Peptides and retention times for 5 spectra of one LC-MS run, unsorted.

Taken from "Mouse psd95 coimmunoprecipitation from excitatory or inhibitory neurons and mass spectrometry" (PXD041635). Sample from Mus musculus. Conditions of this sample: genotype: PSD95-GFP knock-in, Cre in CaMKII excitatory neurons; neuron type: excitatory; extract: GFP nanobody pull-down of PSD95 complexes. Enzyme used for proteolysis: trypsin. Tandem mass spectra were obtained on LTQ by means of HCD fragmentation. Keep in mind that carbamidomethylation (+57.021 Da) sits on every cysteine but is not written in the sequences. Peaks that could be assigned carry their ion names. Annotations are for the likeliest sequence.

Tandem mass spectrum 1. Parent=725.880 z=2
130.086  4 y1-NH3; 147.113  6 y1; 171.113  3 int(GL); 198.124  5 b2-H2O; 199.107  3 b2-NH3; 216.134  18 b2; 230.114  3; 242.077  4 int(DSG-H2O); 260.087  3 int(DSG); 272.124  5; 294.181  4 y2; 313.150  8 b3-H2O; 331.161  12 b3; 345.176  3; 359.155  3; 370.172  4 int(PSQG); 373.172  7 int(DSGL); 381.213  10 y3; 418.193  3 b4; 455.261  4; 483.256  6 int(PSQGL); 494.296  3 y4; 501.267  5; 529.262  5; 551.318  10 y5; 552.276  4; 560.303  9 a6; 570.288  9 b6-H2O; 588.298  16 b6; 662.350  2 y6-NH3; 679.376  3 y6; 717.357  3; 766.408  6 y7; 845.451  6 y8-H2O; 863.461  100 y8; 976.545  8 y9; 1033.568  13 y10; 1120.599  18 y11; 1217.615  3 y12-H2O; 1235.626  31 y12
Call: SKDSGLPSQGLSFK, 0.99
Recorded at 34.7 min

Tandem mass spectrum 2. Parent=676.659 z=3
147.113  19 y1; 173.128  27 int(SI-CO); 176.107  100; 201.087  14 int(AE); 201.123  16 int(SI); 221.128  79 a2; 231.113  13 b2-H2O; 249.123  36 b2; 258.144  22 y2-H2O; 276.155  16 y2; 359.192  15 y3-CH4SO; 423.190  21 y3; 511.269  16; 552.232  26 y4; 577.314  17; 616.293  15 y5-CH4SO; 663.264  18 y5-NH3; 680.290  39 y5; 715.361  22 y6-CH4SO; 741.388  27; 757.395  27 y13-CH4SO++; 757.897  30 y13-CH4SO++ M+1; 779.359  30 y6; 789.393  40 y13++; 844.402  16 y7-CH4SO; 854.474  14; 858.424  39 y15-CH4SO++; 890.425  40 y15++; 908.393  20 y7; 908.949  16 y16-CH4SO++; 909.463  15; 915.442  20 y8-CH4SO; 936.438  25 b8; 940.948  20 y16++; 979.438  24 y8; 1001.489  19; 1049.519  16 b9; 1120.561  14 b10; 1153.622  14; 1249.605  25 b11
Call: FTSDLRESIAEVQEM[+15.9949]EK, 0.99
Recorded at 54.4 min

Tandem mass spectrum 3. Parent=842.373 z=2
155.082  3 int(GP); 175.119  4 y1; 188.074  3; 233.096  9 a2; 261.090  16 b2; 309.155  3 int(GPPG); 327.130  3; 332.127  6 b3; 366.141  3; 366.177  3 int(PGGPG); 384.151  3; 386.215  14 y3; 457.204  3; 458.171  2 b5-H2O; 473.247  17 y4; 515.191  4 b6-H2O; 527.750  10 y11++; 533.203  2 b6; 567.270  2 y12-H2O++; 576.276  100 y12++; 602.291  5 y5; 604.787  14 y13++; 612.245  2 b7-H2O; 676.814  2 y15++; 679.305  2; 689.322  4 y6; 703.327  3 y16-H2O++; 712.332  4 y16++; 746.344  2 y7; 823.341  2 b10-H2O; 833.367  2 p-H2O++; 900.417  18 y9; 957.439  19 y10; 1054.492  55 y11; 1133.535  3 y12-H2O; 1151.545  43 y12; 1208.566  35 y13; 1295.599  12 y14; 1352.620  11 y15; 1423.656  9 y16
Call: MEAGSGPPGGPGSESPNR, 0.99
Recorded at 14.5 min

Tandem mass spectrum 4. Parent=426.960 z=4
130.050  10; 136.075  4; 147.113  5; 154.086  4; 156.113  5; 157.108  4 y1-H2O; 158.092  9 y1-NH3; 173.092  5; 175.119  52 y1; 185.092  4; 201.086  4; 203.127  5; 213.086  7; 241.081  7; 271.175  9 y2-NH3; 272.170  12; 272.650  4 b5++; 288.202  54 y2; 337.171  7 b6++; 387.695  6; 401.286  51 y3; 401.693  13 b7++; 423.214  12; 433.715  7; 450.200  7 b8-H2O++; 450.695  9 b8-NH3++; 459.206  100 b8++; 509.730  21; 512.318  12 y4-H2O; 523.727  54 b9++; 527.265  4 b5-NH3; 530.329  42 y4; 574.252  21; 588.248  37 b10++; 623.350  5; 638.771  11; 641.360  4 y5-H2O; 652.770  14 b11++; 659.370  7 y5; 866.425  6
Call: RSSGREEDEEELLR, 0.99
Recorded at 20.5 min

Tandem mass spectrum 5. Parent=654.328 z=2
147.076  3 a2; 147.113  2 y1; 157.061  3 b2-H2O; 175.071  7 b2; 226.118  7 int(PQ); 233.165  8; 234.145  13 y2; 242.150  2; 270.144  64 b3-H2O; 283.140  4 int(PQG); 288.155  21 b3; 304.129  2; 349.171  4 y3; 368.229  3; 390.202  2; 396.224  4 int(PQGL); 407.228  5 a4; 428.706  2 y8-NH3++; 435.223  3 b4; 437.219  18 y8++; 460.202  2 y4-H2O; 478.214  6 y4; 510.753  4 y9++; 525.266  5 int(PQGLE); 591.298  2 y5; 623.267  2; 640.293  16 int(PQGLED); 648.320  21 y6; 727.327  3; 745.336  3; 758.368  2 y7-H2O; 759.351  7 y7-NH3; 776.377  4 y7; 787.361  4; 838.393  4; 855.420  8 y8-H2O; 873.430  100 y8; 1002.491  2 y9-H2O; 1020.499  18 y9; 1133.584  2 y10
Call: SSLFPQGLEDSK, 0.99
Recorded at 51.8 min